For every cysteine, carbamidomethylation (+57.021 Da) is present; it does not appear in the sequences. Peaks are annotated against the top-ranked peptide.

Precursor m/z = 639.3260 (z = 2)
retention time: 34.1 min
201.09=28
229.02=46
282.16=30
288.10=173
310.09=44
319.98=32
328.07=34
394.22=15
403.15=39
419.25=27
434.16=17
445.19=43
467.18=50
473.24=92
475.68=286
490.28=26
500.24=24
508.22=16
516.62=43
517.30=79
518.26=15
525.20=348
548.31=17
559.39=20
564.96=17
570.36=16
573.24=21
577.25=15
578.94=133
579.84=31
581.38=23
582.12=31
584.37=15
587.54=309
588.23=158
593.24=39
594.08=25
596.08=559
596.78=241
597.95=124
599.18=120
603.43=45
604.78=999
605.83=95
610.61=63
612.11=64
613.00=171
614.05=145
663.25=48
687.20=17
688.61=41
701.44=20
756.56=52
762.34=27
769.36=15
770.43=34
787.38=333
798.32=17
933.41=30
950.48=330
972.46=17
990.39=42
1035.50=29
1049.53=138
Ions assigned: 288.10 is y2 | 403.15 is y3 | 517.30 is y4 | 787.38 is y6 | 950.48 is y7 | 475.68 is y7^2 | 1049.53 is y8 | 525.20 is y8^2 | 229.02 is b2 | 328.07 is b3 | 990.39 is b8 | 500.24 is y4-17 | 769.36 is y6-18 | 770.43 is y6-17 | 933.41 is y7-17 | 310.09 is b3-18 | 473.24 is b4-18 | 972.46 is b8-18 | 201.09 is a2 | 518.26 is y4+i
Best hit: EVVYK(fo)NNDIR
Estimated confidence: 0.90
Modifications: formylation on K5
Matched intensity: 35%
Bond coverage: 6 of 9
Residues whose order the peaks leave open: E1-V2, K5-N6, I9-R10

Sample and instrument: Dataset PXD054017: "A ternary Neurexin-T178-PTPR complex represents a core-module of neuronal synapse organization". Species in the dataset: Mus musculus and Rattus norvegicus. The proteins underwent trypsin digestion. The spectra were recorded with CID fragmentation. Fragment tolerance: 0.5 m/z.